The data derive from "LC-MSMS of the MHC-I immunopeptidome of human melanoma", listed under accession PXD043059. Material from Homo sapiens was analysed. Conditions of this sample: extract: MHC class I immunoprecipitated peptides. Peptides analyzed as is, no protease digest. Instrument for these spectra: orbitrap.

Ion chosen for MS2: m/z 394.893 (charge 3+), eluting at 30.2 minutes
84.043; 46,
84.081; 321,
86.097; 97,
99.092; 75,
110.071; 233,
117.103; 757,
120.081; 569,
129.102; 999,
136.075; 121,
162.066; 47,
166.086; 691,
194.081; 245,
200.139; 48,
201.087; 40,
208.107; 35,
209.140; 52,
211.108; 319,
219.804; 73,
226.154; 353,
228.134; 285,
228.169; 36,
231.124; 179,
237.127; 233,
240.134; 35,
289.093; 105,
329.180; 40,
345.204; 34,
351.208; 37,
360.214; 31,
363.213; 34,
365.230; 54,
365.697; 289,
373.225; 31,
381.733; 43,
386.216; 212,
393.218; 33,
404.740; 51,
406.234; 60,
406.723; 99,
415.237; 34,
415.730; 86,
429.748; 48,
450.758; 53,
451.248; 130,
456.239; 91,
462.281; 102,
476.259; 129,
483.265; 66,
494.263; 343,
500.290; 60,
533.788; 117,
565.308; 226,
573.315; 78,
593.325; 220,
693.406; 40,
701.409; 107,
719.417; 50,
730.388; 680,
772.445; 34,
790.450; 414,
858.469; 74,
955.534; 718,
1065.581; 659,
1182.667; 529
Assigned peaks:
  84.043 imm(E-H2O)
  84.081 imm(K-NH3)
  110.071 imm(H)
  120.081 imm(F)
  166.086 y1
  200.139 a2
  201.087 EA internal
  211.108 b2-NH3
  226.154 PK internal
  228.134 b2
  228.169 VK internal
  237.127 y2
  329.180 KEA internal
  345.204 b6²⁺
  363.213 PKH internal
  365.230 KHV internal
  365.697 y6²⁺
  429.748 y7²⁺
  462.281 PKHV internal
  476.259 y4-H2O
  494.263 y4
  500.290 b9-H2O²⁺
  533.788 y9-NH3²⁺
  573.315 b5-NH3
  593.325 y5
  719.417 PKHVKE internal
  730.388 y6
  858.469 y7
  955.534 y8
  1065.581 y9-H2O
  1182.667 precursor
Possible sequences:
  VQPKHVKEAF (prob. 99%)
PTMs: none
Molecular formula: C55H87N15O14
Calculated monoisotopic mass: 1181.6557 Da
Cleavages seen: 7 of 9
From protein: DNA replication licensing factor MCM6 (MCM6, Q14566)
Precursor neutral mass: 1181.657 Da